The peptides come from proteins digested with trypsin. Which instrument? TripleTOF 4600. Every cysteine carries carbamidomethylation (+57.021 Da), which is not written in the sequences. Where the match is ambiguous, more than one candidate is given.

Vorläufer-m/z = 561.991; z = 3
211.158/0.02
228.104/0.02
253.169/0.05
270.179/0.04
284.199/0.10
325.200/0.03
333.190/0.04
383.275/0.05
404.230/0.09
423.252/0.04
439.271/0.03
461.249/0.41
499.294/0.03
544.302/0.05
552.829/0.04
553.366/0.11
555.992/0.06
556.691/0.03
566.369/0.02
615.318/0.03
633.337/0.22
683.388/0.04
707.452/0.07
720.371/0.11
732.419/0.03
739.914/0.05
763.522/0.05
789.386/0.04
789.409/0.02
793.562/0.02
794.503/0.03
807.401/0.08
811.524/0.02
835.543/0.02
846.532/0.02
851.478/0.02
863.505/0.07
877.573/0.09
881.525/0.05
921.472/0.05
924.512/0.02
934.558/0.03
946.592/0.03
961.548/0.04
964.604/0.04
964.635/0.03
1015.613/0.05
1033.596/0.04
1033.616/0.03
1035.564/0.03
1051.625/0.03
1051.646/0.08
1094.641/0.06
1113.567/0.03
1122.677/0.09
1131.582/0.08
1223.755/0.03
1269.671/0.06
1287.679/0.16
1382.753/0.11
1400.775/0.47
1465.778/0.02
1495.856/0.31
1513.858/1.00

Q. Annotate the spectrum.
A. [(333.190, "y3"), (404.230, "y4"), (461.249, "y5"), (633.337, "y7"), (720.371, "y8"), (807.401, "y9"), (1131.582, "y12"), (1287.679, "y13"), (1400.775, "y14"), (1513.858, "y15"), (284.199, "b3"), (763.522, "b7"), (877.573, "b8"), (964.604, "b9"), (1051.625, "b10"), (1122.677, "b11"), (615.318, "y7-H2O"), (789.386, "y9-H2O"), (1113.567, "y12-H2O"), (1269.671, "y13-H2O"), (1382.753, "y14-H2O"), (1495.856, "y15-H2O"), (946.592, "b9-H2O"), (1033.616, "b10-H2O"), (552.829, "b11-H2O^2"), (555.992, "p-H2O^3")]

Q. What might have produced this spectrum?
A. GILIRPLNSSATGATGR
Estimated probability: 99%
Not ruled out: none in contention

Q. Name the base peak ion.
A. m/z 1513.858, ion y15, the last 15 residues (LIRPLNSSATGATGR), charge 1+.